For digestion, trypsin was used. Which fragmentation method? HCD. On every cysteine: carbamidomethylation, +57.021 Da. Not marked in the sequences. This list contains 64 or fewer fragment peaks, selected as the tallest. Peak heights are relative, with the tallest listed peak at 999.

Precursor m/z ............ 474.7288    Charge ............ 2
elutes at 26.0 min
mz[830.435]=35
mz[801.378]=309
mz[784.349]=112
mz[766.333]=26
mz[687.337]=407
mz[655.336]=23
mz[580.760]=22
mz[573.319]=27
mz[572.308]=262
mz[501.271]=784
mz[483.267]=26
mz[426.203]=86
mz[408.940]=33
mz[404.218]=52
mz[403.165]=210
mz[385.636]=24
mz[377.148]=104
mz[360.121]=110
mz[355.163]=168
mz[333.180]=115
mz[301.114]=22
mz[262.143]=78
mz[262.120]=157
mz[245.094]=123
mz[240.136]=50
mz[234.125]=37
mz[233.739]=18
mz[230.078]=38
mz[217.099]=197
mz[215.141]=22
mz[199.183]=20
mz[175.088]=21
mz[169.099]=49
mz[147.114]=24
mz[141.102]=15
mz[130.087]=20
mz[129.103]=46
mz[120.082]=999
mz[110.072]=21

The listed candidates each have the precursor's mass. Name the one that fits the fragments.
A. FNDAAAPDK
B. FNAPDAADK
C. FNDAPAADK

C, namely FNDAPAADK. Matched b and y fragment ions: 8 for A, 7 for B and 10 for C.

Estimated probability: 0.99
Annotation:
m/z 147.114: y1+ +K
m/z 262.143: y2+ +D
m/z 333.180: y3+ +A
m/z 404.218: y4+ +A
m/z 501.271: y5+ +P
m/z 572.308: y6+ +A
m/z 687.337: y7+ +D
m/z 801.378: y8+ +N
m/z 262.120: b2+ +FN
m/z 377.148: b3+ +D
m/z 129.103: y1-H2O+
m/z 130.087: y1-NH3+
m/z 784.349: y8-NH3+
m/z 245.094: b2-NH3+
m/z 360.121: b3-NH3+
m/z 234.125: a2+
m/z 141.102: int. AP-CO
m/z 169.099: int. AP
m/z 230.078: int. ND
m/z 240.136: int. APA
m/z 355.163: int. DAPA
m/z 120.082: immonium F